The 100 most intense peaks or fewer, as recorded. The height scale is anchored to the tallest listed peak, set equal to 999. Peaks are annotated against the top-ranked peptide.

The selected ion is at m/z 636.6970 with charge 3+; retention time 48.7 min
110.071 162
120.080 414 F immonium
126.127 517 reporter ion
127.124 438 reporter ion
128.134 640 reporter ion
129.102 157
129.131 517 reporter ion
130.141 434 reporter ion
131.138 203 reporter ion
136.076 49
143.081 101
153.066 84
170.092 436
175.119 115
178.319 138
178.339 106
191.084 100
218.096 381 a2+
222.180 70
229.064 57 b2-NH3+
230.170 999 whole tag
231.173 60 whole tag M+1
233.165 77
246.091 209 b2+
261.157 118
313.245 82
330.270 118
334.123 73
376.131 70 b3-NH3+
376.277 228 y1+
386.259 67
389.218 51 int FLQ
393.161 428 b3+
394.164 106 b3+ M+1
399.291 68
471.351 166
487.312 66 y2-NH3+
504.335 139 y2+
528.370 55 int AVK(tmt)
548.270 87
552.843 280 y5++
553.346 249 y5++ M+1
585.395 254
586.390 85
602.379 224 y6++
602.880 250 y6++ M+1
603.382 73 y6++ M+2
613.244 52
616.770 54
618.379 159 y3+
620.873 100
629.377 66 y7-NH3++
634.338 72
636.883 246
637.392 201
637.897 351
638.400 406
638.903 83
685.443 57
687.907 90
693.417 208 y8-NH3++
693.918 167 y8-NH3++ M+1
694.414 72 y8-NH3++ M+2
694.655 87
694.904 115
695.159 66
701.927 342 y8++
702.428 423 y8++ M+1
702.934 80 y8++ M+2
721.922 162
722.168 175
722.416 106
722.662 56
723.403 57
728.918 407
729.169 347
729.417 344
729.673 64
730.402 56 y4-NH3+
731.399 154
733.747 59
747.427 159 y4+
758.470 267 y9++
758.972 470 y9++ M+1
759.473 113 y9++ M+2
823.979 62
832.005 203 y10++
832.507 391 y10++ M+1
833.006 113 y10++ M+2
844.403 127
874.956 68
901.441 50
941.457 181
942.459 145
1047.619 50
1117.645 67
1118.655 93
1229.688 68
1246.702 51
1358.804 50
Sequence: NMFLQAVK(tmt)ENQK(tmt) (very high)
Modifications: a TMT 6/10/11-plex tag on K8 and a TMT 6/10/11-plex tag on K12; Chemical formula: C79[13C]8H144N20[15N]2O23S; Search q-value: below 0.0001; Order taken from the database: N1-M2, Q5-A6

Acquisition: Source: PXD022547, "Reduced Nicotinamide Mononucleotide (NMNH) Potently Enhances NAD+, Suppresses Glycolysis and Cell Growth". Taxonomy: Homo sapiens. The proteins had been digested by trypsin. The instrument in this experiment was Orbitrap Fusion Lumos; ions were fragmented by HCD.